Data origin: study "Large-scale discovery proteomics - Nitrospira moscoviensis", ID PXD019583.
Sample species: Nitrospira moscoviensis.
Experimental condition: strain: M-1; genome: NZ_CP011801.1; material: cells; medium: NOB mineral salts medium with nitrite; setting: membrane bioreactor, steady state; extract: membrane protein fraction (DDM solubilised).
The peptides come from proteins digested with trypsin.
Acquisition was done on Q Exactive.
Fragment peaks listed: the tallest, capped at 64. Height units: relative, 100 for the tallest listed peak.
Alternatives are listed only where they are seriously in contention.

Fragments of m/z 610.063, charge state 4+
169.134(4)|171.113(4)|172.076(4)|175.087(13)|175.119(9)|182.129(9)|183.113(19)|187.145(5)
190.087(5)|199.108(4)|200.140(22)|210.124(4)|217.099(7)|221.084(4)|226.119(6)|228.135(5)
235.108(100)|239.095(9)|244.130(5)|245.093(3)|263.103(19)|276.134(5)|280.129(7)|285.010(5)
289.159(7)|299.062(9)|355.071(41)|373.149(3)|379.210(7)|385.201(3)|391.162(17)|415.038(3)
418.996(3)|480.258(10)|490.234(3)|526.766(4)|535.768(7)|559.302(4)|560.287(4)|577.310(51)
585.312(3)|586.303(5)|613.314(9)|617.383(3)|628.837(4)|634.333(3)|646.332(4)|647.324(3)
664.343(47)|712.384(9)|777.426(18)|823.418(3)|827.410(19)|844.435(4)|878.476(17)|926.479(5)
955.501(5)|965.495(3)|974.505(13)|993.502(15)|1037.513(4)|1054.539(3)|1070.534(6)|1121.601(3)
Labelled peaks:
y1 175.119
y3 379.210
y4 480.258
y5 577.310
y5^2 289.159
y6 664.343
y7 777.426
y8 878.476
y9 993.502
y10 1121.601
y17^2 974.505
b2 263.103
b3 391.162
b4 490.234
y5-H2O 559.302
y5-NH3 560.287
y6-H2O 646.332
y17-H2O^2 965.495
b2-H2O 245.093
b3-H2O 373.149
a2 235.108
PT-CO internal 171.113
PT internal 199.108
QV-CO internal 200.140
QV internal 228.135
DK internal 244.130
FQ internal 276.134
PMR internal 385.201
PMRVE internal 613.314
PMRVEV internal 712.384
Sequence: DFQVPMRVEVDKDTLSPTFGR
Match confidence: very high
Alternative assignments: none
Formula: C107H169N29O34S
Monoisotopic mass: 2436.2107 Da
Bond coverage: 12 of 20
Measured neutral mass: 2436.223 Da
Residues whose order the peaks leave open: D1-F2, P5-D11, F19-G20